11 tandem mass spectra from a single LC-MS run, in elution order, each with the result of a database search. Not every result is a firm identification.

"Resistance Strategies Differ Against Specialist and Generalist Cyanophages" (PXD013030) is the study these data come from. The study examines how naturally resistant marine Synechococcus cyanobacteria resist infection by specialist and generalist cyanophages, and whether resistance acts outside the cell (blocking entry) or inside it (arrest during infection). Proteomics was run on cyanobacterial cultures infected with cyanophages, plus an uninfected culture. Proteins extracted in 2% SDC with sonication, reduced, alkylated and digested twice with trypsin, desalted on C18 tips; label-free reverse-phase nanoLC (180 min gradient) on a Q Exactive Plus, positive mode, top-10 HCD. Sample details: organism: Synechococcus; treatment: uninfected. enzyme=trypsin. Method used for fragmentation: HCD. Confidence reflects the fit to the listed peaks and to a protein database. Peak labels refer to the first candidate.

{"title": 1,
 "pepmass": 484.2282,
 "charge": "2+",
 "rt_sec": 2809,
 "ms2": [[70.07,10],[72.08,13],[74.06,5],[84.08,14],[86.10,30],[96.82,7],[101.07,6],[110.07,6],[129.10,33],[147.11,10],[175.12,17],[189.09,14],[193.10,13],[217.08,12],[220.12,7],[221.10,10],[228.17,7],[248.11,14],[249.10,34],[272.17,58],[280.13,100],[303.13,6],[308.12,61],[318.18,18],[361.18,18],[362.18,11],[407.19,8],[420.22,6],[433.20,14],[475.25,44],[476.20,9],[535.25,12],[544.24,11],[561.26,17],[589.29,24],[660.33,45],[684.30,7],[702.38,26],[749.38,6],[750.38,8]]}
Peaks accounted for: y1 +K (147.11), y3 +GN (318.18), y4 +D (433.20), y5 +Q (561.26), y6 +V (660.33), b2 +(+57.02)-SY (308.12), b3 +V (407.19), b4 +Q (535.25), y1-H2O (129.10), y5-NH3 (544.24), a2 (280.13), imm. V (72.08), imm. K-NH3 (84.08), imm. Q (101.07)
Possible sequences:
1. (+57.02)-SYVQDGNK [possible, 60%]

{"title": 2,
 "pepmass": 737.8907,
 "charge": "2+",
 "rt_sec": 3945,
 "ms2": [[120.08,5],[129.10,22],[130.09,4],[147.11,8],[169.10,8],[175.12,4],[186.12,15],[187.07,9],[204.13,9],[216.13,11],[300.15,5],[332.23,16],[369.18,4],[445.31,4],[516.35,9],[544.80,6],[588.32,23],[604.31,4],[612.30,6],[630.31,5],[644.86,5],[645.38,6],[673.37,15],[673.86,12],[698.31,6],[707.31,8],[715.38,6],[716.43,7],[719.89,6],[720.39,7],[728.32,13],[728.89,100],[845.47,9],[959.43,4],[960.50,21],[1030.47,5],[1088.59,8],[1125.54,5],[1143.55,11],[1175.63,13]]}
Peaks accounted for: y1 +K (147.11), y2 +K(+57.02) (332.23), y3 +L (445.31), y4 +A (516.35), y6 +AE (716.43), y7 +E (845.47), y8 +D (960.50), y9 +K (1088.59), y9²⁺ (544.80), y10 +S (1175.63), y10²⁺ (588.32), y11²⁺ +I (644.86), y12²⁺ +G (673.37), b2 +EG (187.07), b3 +I (300.15), b6 +SKD (630.31), b9 +EAE (959.43), b10 +A (1030.47), b11 +L (1143.55), y1-H2O (129.10), y1-NH3 (130.09), b4-H2O (369.18), b6-H2O (612.30), b11-H2O (1125.54), p-H2O²⁺ (728.89), int SK (216.13)
Possible sequences:
1. EGISKDEAEALK(+57.02)K [likely, 75%]

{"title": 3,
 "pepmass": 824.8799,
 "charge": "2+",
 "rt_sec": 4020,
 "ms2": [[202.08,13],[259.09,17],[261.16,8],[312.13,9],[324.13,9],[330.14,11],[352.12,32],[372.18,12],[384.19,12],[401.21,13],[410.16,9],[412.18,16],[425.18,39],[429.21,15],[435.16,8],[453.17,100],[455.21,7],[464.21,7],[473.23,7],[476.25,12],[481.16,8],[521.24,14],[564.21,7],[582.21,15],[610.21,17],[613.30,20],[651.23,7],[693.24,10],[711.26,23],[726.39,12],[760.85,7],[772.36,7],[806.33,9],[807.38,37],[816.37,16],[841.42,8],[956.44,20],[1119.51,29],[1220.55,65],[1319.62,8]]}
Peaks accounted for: no assignments
Possible sequences: not identified

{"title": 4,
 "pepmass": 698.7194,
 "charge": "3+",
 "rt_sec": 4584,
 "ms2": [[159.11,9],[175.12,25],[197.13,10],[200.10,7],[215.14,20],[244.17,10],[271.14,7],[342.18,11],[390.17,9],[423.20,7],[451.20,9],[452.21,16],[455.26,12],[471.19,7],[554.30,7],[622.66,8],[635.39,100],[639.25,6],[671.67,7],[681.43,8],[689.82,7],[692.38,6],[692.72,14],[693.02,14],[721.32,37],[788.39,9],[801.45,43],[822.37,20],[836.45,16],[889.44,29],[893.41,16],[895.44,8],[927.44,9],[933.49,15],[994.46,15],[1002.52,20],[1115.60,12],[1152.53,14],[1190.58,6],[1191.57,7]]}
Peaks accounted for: y1 +R (175.12), y16²⁺ (836.45), y18²⁺ +GH (933.49), y18³⁺ (622.66), p-H2O³⁺ (692.38), p-NH3³⁺ (692.72)
Possible sequences:
1. KVGHSLTQQGRPVSGVMVGR picked at isotope +1 [possible, 60%]

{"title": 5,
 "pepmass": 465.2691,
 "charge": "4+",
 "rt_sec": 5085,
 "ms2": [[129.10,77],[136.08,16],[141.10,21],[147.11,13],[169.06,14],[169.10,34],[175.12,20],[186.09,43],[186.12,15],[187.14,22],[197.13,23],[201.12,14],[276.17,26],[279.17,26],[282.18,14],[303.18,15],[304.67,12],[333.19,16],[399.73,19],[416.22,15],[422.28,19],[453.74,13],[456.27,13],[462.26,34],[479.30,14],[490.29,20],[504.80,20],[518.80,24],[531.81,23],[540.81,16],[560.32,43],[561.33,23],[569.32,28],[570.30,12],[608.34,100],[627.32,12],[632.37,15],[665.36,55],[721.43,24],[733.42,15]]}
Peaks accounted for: y1 +K (147.11), y3 +FK (422.28), y5 +GE (608.34), y5²⁺ (304.67), y6 +I (721.43), b1 +(+57.02)-K (186.12), b6 (627.32), b9²⁺ +KPA (462.26), b10²⁺ +L (518.80), b11²⁺ +T (569.32), y1-H2O (129.10), b9-NH3²⁺ (453.74), b11-H2O²⁺ (560.32), int PAL (282.18)
Possible sequences:
1. (+57.02)-KGQAGQKPALTIGEFKK [unlikely, 25%]
2. KGQAGQK(+57.02)PALTIGEFKK [unlikely, 25%]
3. K(+57.02)GQAGQKPALTIGEFKK [unlikely, 20%]

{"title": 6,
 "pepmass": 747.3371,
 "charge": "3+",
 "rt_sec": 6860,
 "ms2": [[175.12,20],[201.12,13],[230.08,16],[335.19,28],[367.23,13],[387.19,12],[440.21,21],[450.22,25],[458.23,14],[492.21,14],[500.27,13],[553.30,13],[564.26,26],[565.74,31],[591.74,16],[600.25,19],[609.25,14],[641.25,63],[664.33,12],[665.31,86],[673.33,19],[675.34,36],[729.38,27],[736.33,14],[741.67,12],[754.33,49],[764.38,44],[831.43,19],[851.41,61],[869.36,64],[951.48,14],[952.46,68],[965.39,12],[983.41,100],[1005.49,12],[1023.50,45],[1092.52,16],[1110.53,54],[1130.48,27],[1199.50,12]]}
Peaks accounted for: y3 +STK (335.19), y4 +N(+0.98) (450.22), y5 +N (564.26), y6 +T (665.31), y7 +V (764.38), y8 +S (851.41), y9 +T (952.46), y10 +A (1023.50), y11 +S (1110.53), b6 (641.25), b7 +I (754.33), b8 +D (869.36), b9 +N (983.41), b9²⁺ (492.21), b10 +F (1130.48), b10²⁺ (565.74), b11²⁺ +S (609.25), y10-H2O (1005.49), y11-H2O (1092.52), b7-H2O (736.33), b9-H2O (965.39), b11-H2O (1199.50), b11-H2O²⁺ (600.25), p-NH3³⁺ (741.67), int VT (201.12), int DN (230.08)
Possible sequences:
1. HTDATDIDNFSATSVTNN(+0.98)STK [probable, 95%]
Intensity explained: 79%
Backbone bonds with an ion: 13 of 20
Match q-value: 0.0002

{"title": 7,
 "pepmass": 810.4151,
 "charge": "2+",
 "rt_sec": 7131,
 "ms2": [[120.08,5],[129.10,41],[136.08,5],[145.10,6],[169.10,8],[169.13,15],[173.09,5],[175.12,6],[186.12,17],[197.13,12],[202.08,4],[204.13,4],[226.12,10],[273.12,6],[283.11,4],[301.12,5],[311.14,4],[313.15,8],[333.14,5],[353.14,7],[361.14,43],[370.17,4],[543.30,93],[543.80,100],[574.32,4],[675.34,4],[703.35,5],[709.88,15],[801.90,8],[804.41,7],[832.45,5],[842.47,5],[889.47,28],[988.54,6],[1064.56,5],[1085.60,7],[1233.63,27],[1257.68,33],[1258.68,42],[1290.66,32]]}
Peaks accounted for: no assignments
Possible sequences: not identified

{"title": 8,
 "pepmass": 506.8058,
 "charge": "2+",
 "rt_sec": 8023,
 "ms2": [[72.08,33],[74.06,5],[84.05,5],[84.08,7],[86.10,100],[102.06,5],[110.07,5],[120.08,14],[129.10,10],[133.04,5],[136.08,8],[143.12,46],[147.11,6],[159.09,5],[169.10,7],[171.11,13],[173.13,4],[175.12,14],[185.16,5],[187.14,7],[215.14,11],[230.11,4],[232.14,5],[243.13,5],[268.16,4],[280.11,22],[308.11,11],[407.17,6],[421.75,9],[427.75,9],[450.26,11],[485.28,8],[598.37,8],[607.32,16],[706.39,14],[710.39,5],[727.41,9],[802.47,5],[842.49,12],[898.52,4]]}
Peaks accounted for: y1 +K (147.11), y8 (842.49), y8²⁺ (421.75), b1 +(+57.02)-L (171.11), b2 +P (268.16), y1-H2O (129.10), a1 (143.12), int PA (169.10), imm. V (72.08), imm. K-NH3 (84.08), imm. L/I (86.10)
Possible sequences:
1. (+57.02)-LPAVIDLSK [possible, 40%]

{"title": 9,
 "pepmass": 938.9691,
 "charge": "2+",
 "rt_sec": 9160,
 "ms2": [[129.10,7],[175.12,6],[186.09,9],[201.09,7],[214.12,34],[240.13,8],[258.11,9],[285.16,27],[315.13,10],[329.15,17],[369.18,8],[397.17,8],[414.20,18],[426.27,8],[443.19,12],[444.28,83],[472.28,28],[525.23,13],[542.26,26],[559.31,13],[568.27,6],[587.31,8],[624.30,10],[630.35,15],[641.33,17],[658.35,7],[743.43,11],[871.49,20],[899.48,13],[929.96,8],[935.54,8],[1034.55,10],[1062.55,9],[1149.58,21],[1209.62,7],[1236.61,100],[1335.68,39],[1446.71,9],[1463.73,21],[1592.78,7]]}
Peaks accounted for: y4 (444.28), y5 +D (559.31), y6 +A (630.35), y7 +L (743.43), y9 +GA (871.49), y10 +Y (1034.55), y11 +S(+27.99) (1149.58), y12 +S (1236.61), y13 +V (1335.68), y14 +Q (1463.73), y15 +E (1592.78), b2 +VN (214.12), b3 +A (285.16), b4 +E (414.20), b5 +Q (542.26), b6 +V (641.33), y1-H2O (129.10), y4-H2O (426.27), y14-NH3 (1446.71), b4-NH3 (397.17), b5-NH3 (525.23), b6-NH3 (624.30), p-H2O²⁺ (929.96), int NA (186.09), int AE (201.09), int EQ (258.11), int NAE (315.13), int AEQ (329.15), int NAEQ (443.19)
Possible sequences:
1. VNAEQVSS(+27.99)YGALADPSLK [likely, 80%]

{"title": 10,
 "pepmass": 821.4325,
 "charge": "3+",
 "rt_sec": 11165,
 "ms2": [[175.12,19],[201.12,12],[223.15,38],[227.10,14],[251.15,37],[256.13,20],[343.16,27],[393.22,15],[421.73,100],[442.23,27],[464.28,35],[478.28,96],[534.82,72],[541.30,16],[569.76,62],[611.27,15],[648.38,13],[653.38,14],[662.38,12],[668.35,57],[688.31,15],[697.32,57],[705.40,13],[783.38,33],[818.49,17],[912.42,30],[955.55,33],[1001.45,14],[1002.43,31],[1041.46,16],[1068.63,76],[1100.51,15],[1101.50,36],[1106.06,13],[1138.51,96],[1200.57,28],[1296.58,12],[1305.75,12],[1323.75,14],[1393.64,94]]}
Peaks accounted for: y1 +R (175.12), y6 (668.35), y7 +N(+0.98) (783.38), y8 +E (912.42), y9 +E (1041.46), y10 +P (1138.51), y10²⁺ (569.76), y12 +GT (1296.58), y13 +P (1393.64), y13²⁺ (697.32), y21²⁺ (1106.06), b2 +HI (251.15), b4 +LN (478.28), b6 +LG (648.38), b7²⁺ +H (393.22), b8²⁺ +G (421.73), b9 +I (955.55), b10 +L (1068.63), b10²⁺ (534.82), b13 +PGT (1323.75), b13²⁺ (662.38), y13-H2O²⁺ (688.31), b13-H2O (1305.75), b13-H2O²⁺ (653.38), a2 (223.15), int PE (227.10), int PGT (256.13), int PGTPEE (611.27)
Possible sequences:
1. HILNLGHGILPGTPEEN(+0.98)GAAFFR picked at isotope +1 [probable, 90%]
Intensity explained: 80%
Backbone bonds with an ion: 14 of 22

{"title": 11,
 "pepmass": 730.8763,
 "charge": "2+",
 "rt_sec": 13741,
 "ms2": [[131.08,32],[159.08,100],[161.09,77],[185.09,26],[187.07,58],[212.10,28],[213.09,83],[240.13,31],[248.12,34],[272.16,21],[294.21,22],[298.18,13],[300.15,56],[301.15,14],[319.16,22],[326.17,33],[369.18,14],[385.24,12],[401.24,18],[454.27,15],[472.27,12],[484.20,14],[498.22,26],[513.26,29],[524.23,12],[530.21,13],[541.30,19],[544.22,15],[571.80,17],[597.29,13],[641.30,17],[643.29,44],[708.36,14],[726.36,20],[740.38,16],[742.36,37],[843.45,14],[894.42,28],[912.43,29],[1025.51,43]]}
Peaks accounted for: y2 +AA (161.09), y3 +S (248.12), y4 +A (319.16), b2 +DA (187.07), b3 +I (300.15), b5 +S(+27.99)E (544.22), b6 +V (643.29), b7 +V (742.36), y4-H2O (301.15), b9-H2O (912.43), b10-H2O (1025.51), a2 (159.08), a3 (272.16), int VSTL (401.24)
Possible sequences:
1. DAIS(+27.99)EVVSTLVASAA [possible, 50%]